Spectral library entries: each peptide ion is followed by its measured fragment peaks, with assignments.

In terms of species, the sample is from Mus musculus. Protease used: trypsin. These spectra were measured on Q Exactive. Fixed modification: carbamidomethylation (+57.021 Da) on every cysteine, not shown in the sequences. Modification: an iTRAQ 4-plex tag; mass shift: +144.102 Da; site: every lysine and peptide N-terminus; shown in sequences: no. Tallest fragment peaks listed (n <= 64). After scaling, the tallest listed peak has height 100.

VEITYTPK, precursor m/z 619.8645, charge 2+
110.071 7
120.081 3
136.076 6 imm(Y)
145.108 24 intact tag
163.118 3
175.119 4
207.124 1
215.139 3 IT internal
216.182 6 a(1)
228.183 4
229.118 3
232.141 2
235.119 3
237.123 3 TY-CO internal
244.178 10 b(1)
246.156 8
265.118 4 TY internal
291.144 2
291.215 35 y(1)
292.178 2
301.200 4
305.141 3
326.171 3 EIT-H2O internal
344.181 2 EIT internal
345.226 5 a(2)
361.184 1
362.252 2
366.166 2 TYT internal
370.257 3 y(2)-H2O
373.220 27 b(2)
375.164 6
386.264 2
387.266 3
388.267 100 y(2)
390.284 2
392.263 3
445.290 4
449.284 2
458.310 4 a(3)
463.300 1
471.305 4 y(3)-H2O
486.304 14 b(3)
489.316 12 y(3)
504.242 3
543.324 2
569.342 13 b(4)-H2O
587.354 6 b(4)
588.344 1
608.354 1
634.371 2 y(4)-H2O
652.379 5 y(4)
658.366 2
709.403 1
732.408 3 b(5)-H2O
735.416 2 y(5)-H2O
750.419 2 b(5)
753.427 10 y(5)
833.454 2 b(6)-H2O
866.511 4 y(6)
977.539 2 y(7)-H2O
995.554 4 y(7)
1093.532 1
1094.631 5
1095.621 2
ID confidence: 0.99

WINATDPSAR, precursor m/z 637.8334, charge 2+
110.071 4
112.087 2 imm(R-NH3)
120.081 5
136.076 3
143.103 2
143.109 2
145.108 21 intact tag
145.114 2
158.092 5 y(1)-NH3
163.119 2
175.119 18 y(1)
185.092 2 PS internal
202.130 3
212.103 3
228.052 2
229.129 2 y(2)-NH3
246.156 6 y(2)
256.129 2 PSA internal
258.193 2
260.137 2
273.170 3
279.133 2
291.215 13
303.194 3 a(1)
316.161 2 y(3)-NH3
331.189 18 b(1)
359.242 4
365.194 2
370.209 2
388.268 3
411.744 2
412.230 4 y(4)-H2O
413.213 10 y(4)-NH3
423.804 2
430.241 100 y(4)
434.217 2
438.283 5
444.275 4 b(2)
452.226 2
454.278 2
454.315 3
536.242 2
558.316 8 b(3)
571.301 2
577.294 2
581.285 2
599.295 2
602.382 2
629.357 4 b(4)
676.365 2
698.364 2
712.390 2 b(5)-H2O
717.354 3 y(7)
814.368 2 y(8)-NH3
823.432 3
831.396 9 y(8)
845.428 7 b(6)
901.457 2
910.462 4
944.480 10 y(9)
955.450 2
1073.527 2
1129.581 2
1130.555 25
ID confidence: 0.99

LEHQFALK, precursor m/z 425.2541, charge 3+
101.071 25 imm(Q)
110.071 49 imm(H)
120.081 42 imm(F)
133.061 32
136.076 10
145.108 32 intact tag
158.092 8
175.119 33
181.061 6
199.071 4
216.146 6
221.103 4
226.082 6
227.066 16
228.182 5
230.129 6
230.198 6 a(1)
231.113 8
232.111 7
235.119 5
243.109 11
244.093 7
246.193 6
248.155 5
248.653 25
255.145 6
258.193 13 b(1)
262.651 13 b(3)++
271.164 35
272.172 13
276.149 10
287.167 5
287.184 12
291.215 100 y(1)
301.199 4
312.683 6
323.159 8
326.680 19 b(4)++
359.187 13
359.241 6 a(2)
377.197 36
377.704 19
387.236 25 b(2)
404.246 12
404.299 44 y(2)
406.256 10
421.219 5
432.239 31
434.252 20
448.271 21
458.254 17
475.336 30 y(3)
476.266 59
496.300 16 a(3)
519.326 5
524.295 21 b(3)
589.351 9
613.320 7
620.352 4
622.405 9 y(4)
652.354 5 b(4)
704.375 4
705.408 11
733.437 5 y(5)-NH3
ID confidence: 0.99

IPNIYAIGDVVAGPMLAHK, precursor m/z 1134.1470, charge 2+
110.071 7 imm(H)
136.076 4 imm(Y)
145.109 66 intact tag
167.082 5
184.108 9 PN-CO internal
200.139 5
212.103 100 PN internal
228.182 6
229.100 5 PM internal
230.198 22 a(1)
258.193 40 b(1)
280.165 7
281.161 4
286.140 4 IGD internal
291.215 54 y(1)
297.192 23
301.199 4
325.187 63 PNI internal
342.184 5 PML internal
357.157 5 AGPM internal
396.223 6
410.264 5 y(2)-H2O
413.221 4 PMLA internal
428.274 96 y(2)
440.204 9
443.228 5
446.203 4
454.276 7
460.254 11
469.289 41 b(3)
470.241 7
488.250 19 PNIY internal
499.311 49 y(3)
511.240 10
514.265 6
531.292 12
541.278 7
542.259 9
554.378 25 a(4)
559.287 21 PNIYA internal
579.307 5
582.373 27 b(4)
607.302 6
612.395 20 y(4)
625.313 4
650.342 4
672.372 8 PNIYAI internal
678.338 4
717.441 5 a(5)
745.437 17 b(5)
816.475 20 b(6)
840.490 29 y(6)
844.423 6
897.510 40 y(7)
929.562 5 b(7)
968.548 31 y(8)
1067.617 12 y(9)
1101.609 5 b(9)
1166.686 14 y(10)
1281.711 5 y(11)
1338.730 14 y(12)
1451.809 7 y(13)
1522.853 5 y(14)
1685.918 4 y(15)
ID confidence: 0.99

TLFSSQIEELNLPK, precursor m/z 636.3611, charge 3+
102.055 6 imm(E)
110.071 3
120.081 10 imm(F)
136.076 6
145.108 7 intact tag
159.092 7
175.119 3
194.638 3 y(2)++
197.129 5
200.139 5 LN-CO internal
215.139 4 IE-CO internal
225.123 2 IE-H2O internal
228.134 6 LN internal
228.182 3
241.082 5 EE-H2O internal
243.134 5 IE internal
246.157 4 b(1)
259.092 8 EE internal
263.102 3
291.215 25 y(1)
292.178 2
294.181 3
301.199 2
322.680 3
339.166 2
359.241 10 b(2)
370.257 2 y(2)-H2O
372.176 3 IEE internal
386.265 5
388.267 100 y(2)
395.715 2
420.741 2
454.278 3
477.292 2
478.316 5 a(3)
501.352 8 y(3)
506.310 16 b(3)
509.229 5
575.331 9 b(4)-H2O
593.342 12 b(4)
598.368 4 y(4)-NH3
615.395 9 y(4)
644.354 5
662.363 10 b(5)-H2O
667.314 9
679.390 3
680.374 5 b(5)
695.310 8
697.401 9
711.453 2 y(5)-NH3
728.480 4 y(5)
735.380 3
780.438 5 a(6)
790.422 18 b(6)-H2O
806.428 2
808.433 35 b(6)
842.371 3
857.526 3 y(6)
921.517 11 b(7)
957.405 12
969.539 2 y(7)-NH3
1028.444 3
1050.560 8 b(8)
1179.601 8 b(9)
ID confidence: 0.99